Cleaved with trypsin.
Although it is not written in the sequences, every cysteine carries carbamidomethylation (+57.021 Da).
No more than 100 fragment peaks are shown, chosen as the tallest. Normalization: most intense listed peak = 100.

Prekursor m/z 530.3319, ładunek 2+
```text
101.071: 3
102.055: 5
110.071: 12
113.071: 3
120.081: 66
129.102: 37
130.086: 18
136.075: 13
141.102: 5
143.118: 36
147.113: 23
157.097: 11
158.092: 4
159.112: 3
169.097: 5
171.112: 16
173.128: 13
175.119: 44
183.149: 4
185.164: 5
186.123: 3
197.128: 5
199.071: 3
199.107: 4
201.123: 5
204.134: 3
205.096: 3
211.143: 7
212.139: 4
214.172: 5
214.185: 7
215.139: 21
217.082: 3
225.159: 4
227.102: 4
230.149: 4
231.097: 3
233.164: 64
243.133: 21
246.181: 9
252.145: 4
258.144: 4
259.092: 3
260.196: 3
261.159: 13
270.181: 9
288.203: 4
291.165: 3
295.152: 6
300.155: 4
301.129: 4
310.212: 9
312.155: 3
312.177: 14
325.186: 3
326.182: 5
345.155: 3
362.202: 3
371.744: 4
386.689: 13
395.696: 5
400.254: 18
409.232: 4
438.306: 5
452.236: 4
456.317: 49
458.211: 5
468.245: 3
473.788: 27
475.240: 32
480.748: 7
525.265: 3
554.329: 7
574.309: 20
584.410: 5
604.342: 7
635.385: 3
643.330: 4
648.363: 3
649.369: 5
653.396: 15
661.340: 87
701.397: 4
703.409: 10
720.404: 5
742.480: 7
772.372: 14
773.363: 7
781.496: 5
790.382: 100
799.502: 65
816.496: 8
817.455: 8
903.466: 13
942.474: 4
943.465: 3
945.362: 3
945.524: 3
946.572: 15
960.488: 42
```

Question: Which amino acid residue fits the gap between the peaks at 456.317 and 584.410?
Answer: Difference 128.093, in line with lysine (K) (residue mass 128.095).

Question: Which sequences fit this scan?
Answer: LFGGTKPLVK
Certainty: 99%
Also possible: none in contention

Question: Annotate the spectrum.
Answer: 120.081 -> imm F; 129.102 -> y(1)-H2O; 130.086 -> y(1)-NH3; 147.113 -> y(1); 233.164 -> a(2); 246.181 -> y(2); 261.159 -> b(2); 310.212 -> internal-PLV; 371.744 -> y(7)++; 400.254 -> y(8)++; 438.306 -> y(4)-H2O; 456.317 -> y(4); 473.788 -> y(9)++; 584.410 -> y(5); 604.342 -> b(6); 701.397 -> b(7); 742.480 -> y(7); 781.496 -> y(8)-H2O; 799.502 -> y(8); 946.572 -> y(9)

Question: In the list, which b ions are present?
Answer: b2, b6 and b7.